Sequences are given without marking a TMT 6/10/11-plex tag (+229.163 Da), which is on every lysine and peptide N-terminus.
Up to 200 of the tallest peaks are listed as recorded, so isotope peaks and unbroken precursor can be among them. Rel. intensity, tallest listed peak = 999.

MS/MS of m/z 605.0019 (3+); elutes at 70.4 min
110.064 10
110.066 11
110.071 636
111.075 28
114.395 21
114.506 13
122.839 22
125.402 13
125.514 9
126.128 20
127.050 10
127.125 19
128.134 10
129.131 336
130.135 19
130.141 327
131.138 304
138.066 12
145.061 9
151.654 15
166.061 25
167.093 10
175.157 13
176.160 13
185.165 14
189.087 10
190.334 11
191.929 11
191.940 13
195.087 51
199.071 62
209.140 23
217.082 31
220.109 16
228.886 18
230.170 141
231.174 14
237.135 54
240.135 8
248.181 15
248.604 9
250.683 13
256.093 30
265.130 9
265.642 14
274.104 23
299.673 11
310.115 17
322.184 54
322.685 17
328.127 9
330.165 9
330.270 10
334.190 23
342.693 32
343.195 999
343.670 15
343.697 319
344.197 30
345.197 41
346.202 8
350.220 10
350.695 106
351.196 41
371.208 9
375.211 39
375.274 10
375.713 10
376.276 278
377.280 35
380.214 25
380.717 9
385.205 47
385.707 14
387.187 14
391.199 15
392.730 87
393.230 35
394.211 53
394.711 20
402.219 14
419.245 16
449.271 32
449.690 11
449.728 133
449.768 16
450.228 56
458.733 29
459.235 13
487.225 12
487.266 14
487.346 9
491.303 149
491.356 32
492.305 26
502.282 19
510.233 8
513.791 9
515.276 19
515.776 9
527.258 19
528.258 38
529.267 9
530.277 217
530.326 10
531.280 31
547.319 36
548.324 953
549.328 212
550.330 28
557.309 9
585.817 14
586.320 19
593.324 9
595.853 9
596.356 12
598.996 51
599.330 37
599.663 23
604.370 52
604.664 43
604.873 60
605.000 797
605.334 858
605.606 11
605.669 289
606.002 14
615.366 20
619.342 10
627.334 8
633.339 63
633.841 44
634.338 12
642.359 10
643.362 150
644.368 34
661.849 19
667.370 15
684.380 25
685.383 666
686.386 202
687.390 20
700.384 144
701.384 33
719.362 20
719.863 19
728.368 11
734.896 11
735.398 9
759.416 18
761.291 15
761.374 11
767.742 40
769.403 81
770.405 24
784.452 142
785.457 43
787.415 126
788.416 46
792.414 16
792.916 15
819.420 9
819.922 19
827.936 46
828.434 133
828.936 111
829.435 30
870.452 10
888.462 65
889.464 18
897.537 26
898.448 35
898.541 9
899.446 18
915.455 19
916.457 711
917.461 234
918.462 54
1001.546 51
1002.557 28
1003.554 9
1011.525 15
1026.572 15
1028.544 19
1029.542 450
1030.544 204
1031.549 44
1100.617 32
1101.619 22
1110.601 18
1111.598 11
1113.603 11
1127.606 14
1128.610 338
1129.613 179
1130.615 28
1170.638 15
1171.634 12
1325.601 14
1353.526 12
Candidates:
1) DGQIGSELVHGDK (very high)
Mods: only the fixed ones; Precursor error: +3.1 ppm; Intensity explained: 85%; Cleavages seen: 12 of 12; Residues the ladder does not order: none
Ions assigned: immonium H (110.071), immonium H isotope (111.075), reporter (126.128), internal-GS-H2O (127.050), reporter (127.125), reporter (128.134), reporter (129.131), reporter (130.135), reporter (130.141), reporter (131.138), internal-GS (145.061), internal-HG-CO (167.093), internal-SE-CO (189.087), internal-HG (195.087), internal-SE-H2O (199.071), internal-VH-CO (209.140), internal-SE (217.082), cleaved tag (230.170), cleaved tag isotope (231.174), internal-VH (237.135), internal-GSE-H2O (256.093), internal-GSE (274.104), internal-HGD (310.115), internal-SEL (330.165), y4-H2O(2+) (334.190), y4(2+) (343.195), y4(2+) isotope (343.697), y4(2+) 2nd isotope (344.197), b1 (345.197), b1 isotope (346.202), internal-LVH (350.220), y1 (376.276), y1 isotope (377.280), internal-IGSE (387.187), y5(2+) (392.730), y5(2+) isotope (393.230), b2 (402.219), y6(2+) (449.271), y6(2+) isotope (449.768), y2 (491.303), y2 isotope (492.305), a3 (502.282), y7(2+) (513.791), b3 (530.277), b3 isotope (531.280), y3 (548.324), y3 isotope (549.328), y3 2nd isotope (550.330), y8(2+) (557.309), y9(2+) (585.817), y9(2+) isotope (586.320), precursor-H2O(3+) (598.996), precursor-H2O(3+) isotope (599.330), precursor-H2O(3+) 2nd isotope (599.663), precursor(3+) (605.000), precursor(3+) isotope (605.334), precursor(3+) 2nd isotope (605.669), precursor(3+) 3rd isotope (606.002), a4 (615.366), b10(2+) (633.339), b10(2+) isotope (633.841), b10(2+) 2nd isotope (634.338), y10(2+) (642.359), b4 (643.362), b4 isotope (644.368), b11(2+) (661.849), y4-H2O (667.370), y4 (685.383), y4 isotope (686.386), y4 2nd isotope (687.390), b5 (700.384), b5 isotope (701.384), b12(2+) (719.362), b12(2+) isotope (719.863), y12(2+) (734.896), y12(2+) isotope (735.398), a6 (759.416), b6-H2O (769.403), b6-H2O isotope (770.405), y5 (784.452), y5 isotope (785.457), b6 (787.415), b6 isotope (788.416), a7 (888.462), a7 isotope (889.464), y6 (897.537), b7-H2O (898.448), y6 isotope (898.541), b7-H2O isotope (899.446), b7 (916.457), b7 isotope (917.461), b7 2nd isotope (918.462), a8 (1001.546), a8 isotope (1002.557), a8 2nd isotope (1003.554), b8-H2O (1011.525), y7 (1026.572), b8 (1029.542), b8 isotope (1030.544), b8 2nd isotope (1031.549), a9 (1100.617), a9 isotope (1101.619), b9-H2O (1110.601), b9-H2O isotope (1111.598), y8 (1113.603), b9 (1128.610), b9 isotope (1129.613), b9 2nd isotope (1130.615), y9 (1170.638), y9 isotope (1171.634)

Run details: Derived from Lacticaseibacillus rhamnosus. Conditions of this sample: strain: BS-Pro-8 (KCTC 15876BP); material: bacterial vesicles (extracellular vesicles and cell-derived vesicles, pooled); method: TMT 6-plex, nano-LC C18, Orbitrap Exploris 480; tmt channels: extracellular vesicles and cell-derived vesicles. Digested with trypsin. How were the ions fragmented? By HCD.